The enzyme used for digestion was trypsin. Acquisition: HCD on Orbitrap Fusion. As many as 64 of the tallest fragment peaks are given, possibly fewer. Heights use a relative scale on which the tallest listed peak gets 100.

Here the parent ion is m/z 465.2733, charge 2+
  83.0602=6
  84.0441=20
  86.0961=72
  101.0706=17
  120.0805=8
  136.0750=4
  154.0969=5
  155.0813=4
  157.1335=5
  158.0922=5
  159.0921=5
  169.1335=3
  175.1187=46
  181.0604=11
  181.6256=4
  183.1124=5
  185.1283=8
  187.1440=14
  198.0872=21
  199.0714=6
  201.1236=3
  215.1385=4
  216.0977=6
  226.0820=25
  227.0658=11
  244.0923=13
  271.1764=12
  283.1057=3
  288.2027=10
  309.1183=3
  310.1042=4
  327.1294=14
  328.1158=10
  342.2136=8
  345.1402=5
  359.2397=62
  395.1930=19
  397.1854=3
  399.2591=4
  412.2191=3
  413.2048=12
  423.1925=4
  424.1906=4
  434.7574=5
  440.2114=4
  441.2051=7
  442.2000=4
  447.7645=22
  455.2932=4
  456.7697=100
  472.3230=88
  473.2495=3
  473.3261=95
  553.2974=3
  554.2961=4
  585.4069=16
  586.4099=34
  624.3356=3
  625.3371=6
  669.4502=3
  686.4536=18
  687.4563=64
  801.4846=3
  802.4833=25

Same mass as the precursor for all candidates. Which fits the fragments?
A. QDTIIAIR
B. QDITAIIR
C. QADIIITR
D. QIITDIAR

A, that is, QDTIIAIR.

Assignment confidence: 0.99
Ions assigned:
m/z 175.1187: y1+
m/z 288.2027: y2+
m/z 359.2397: y3+
m/z 472.3230: y4+
m/z 585.4069: y5+
m/z 686.4536: y6+
m/z 801.4846: y7+
m/z 244.0923: b2+
m/z 345.1402: b3+
m/z 158.0922: y1-NH3+
m/z 271.1764: y2-NH3+
m/z 342.2136: y3-NH3+
m/z 455.2932: y4-NH3+
m/z 226.0820: b2-H2O+
m/z 227.0658: b2-NH3+
m/z 327.1294: b3-H2O+
m/z 328.1158: b3-NH3+
m/z 440.2114: b4-H2O+
m/z 553.2974: b5-H2O+
m/z 624.3356: b6-H2O+
m/z 101.0706: a1+
m/z 216.0977: a2+
m/z 157.1335: int(IA-CO)
m/z 185.1283: int(IA)
m/z 187.1440: int(TI-CO)
m/z 215.1385: int(TI)
m/z 399.2591: int(TIIA)
m/z 84.0441: immonium Q-NH3
m/z 86.0961: immonium L/I